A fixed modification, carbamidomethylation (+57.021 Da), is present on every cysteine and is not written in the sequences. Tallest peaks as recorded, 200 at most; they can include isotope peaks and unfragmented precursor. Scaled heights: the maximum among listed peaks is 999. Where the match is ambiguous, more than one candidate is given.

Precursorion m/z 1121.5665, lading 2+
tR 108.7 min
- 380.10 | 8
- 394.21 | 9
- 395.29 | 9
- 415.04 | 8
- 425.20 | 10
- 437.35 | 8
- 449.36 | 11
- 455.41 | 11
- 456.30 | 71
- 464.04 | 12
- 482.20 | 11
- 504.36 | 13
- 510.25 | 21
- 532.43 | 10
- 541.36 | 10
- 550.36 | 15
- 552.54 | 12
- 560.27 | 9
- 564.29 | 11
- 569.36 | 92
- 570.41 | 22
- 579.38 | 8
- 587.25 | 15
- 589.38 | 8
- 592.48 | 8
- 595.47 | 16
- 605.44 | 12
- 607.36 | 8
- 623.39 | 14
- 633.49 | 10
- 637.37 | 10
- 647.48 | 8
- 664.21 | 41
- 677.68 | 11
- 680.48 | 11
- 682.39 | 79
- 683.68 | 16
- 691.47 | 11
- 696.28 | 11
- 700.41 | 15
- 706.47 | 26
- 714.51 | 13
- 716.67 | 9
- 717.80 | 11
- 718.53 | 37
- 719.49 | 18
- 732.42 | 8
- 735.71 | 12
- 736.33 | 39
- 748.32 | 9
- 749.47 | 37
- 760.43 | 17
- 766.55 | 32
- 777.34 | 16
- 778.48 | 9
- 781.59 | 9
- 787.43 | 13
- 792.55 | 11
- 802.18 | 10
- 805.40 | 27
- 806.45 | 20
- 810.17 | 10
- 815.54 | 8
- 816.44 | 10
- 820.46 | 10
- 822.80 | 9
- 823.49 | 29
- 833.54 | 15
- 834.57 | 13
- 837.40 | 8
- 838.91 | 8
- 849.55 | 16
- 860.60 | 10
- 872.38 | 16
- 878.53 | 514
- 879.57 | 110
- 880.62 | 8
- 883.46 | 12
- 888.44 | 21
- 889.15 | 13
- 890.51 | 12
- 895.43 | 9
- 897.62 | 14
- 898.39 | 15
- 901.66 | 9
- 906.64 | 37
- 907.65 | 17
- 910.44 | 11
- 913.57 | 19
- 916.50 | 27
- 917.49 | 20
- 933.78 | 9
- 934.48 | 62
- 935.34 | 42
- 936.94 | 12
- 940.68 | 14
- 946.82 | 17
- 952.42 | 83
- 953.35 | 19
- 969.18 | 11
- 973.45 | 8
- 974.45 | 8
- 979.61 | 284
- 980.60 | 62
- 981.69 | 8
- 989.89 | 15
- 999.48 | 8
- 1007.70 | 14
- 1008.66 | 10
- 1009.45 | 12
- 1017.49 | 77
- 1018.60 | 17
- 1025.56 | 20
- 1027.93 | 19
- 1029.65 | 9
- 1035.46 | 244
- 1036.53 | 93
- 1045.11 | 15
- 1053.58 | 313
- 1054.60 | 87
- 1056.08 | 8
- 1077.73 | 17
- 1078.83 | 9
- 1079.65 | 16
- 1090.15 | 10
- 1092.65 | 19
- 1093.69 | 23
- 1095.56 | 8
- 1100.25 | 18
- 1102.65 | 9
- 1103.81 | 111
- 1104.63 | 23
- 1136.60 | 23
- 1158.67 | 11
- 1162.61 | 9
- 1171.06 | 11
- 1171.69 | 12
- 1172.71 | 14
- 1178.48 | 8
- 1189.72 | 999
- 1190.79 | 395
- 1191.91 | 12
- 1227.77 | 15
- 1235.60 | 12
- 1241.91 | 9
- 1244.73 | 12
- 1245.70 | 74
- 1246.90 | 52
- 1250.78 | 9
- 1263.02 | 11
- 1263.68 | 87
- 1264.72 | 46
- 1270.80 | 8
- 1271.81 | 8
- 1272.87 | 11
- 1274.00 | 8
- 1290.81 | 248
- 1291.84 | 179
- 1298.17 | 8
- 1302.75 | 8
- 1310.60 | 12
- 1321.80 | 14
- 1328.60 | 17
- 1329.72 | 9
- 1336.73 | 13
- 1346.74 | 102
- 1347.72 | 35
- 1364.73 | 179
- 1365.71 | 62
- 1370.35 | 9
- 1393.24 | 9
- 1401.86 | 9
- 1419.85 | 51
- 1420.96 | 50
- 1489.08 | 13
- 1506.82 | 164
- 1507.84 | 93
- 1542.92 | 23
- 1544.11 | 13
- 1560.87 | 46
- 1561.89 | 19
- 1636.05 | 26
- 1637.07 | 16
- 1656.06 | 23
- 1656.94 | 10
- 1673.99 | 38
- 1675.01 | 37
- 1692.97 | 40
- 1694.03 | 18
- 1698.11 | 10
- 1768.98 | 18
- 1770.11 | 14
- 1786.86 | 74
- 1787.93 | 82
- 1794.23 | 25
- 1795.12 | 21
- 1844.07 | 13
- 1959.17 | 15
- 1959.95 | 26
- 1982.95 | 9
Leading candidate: LGYDTGESETPITPVIIGDEK[+8.0142] - near certain
PTMs: a heavy SILAC label on K21
Backbone bonds with an ion: 11 of 20
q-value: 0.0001
Organism: Staphylococcus aureus
Residues the ladder does not order: L1-T5, P11-I12, P14-V15, G18-K21
Fragment assignments: y4 456.30, y5 569.36, y5 iso1 570.41, y6 682.39, b7 736.33, b8-H2O 805.40, b8 823.49, y8 878.53, y8 iso1 879.57, b9-H2O 934.48, b9-H2O iso1 935.34, b9 952.42, b9 iso1 953.35, y9 979.61, y9 iso1 980.60, b10-H2O 1035.46, b10-H2O iso1 1036.53, b10 1053.58, b10 iso1 1054.60, y11 1189.72, y11 iso1 1190.79, b12-H2O 1245.70, b12-H2O iso1 1246.90, b12 1263.68, b12 iso1 1264.72, y12 1290.81, y12 iso1 1291.84, b13-H2O 1346.74, b13-H2O iso1 1347.72, b13 1364.73, b13 iso1 1365.71, y13 1419.85, y13 iso1 1420.96, y14 1506.82, y14 iso1 1507.84, b15-H2O 1542.92, b15-H2O iso1 1544.11, b15 1560.87, b15 iso1 1561.89, y15 1636.05, y15 iso1 1637.07, b16 1673.99, y16 1692.97, y16 iso1 1694.03, b17 1786.86, b17 iso1 1787.93

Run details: The sample derives from Staphylococcus aureus subsp. aureus str. Newman. The proteins had been digested by trypsin. Acquired with CID fragmentation. Fragment masses are of low resolution, good to about 0.5 m/z.